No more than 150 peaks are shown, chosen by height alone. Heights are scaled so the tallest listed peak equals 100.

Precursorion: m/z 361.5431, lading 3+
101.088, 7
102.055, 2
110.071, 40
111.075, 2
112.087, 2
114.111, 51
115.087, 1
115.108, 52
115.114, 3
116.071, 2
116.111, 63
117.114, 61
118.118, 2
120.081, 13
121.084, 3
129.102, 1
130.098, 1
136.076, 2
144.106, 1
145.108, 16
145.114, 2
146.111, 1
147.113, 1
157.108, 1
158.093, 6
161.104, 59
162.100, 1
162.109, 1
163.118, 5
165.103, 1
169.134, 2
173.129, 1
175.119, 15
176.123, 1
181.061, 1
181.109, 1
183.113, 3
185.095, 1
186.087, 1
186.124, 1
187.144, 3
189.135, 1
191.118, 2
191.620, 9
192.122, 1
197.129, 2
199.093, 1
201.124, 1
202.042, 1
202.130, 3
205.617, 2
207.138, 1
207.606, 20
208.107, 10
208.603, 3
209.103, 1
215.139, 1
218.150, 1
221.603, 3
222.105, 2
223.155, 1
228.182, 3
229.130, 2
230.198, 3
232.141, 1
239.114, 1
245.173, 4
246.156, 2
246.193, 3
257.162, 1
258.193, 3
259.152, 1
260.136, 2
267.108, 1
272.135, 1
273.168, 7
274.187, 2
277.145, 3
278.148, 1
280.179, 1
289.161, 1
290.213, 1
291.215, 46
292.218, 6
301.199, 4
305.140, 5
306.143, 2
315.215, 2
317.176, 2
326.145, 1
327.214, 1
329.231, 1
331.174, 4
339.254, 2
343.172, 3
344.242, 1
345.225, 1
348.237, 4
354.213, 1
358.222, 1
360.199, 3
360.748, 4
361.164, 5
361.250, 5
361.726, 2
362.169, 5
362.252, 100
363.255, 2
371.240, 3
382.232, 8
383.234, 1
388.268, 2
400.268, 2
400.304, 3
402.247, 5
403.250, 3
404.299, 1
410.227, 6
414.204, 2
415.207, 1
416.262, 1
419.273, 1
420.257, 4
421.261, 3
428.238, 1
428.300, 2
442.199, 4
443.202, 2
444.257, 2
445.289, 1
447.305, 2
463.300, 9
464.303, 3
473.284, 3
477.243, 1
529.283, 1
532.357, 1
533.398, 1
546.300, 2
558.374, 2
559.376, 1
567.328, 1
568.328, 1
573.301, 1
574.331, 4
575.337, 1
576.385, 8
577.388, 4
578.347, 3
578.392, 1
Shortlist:
  [iTRAQ4plex]-GAHVTINAR (0.95)
Modifications: an iTRAQ 4-plex tag on the N-terminus
Elemental formula: C43[13C]3H79N16[15N]O13
Calculated mass: 1081.6114 Da
Matched intensity: 42%
Bond coverage: 7 of 8
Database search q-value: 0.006
Taxon: Mus musculus
Precursor neutral mass: 1081.607 Da
Stretches of unproven order: I6-N7
Peak assignments: 116.111: reporter | 117.114: reporter | 115.108: reporter | 114.111: reporter | 110.071: immonium H | 145.108: cleaved tag | 175.119: y1 | 382.232: a3 | 273.168: b2 | 410.227: b3 | 158.093: y1-NH3 | 574.331: y5 | 245.173: a2 | 473.284: y4 | 115.114: reporter | 202.130: b1 | 343.172: y3-NH3 | 246.156: y2 | 111.075: immonium H isotope | 118.118: reporter isotope | 205.617: b3 2+ | 112.087: immonium R-NH3 | 229.130: y2-NH3 | 383.234: a3 isotope | 575.337: y5 isotope | 146.111: cleaved tag isotope | 157.108: y1-H2O | 176.123: y1 isotope

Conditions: Organism(s): Mus musculus. Experimental condition: material: sperm; itraq mix: Cmtm4 knockout and wild type. Proteolysis was carried out with trypsin. Run on Q Exactive.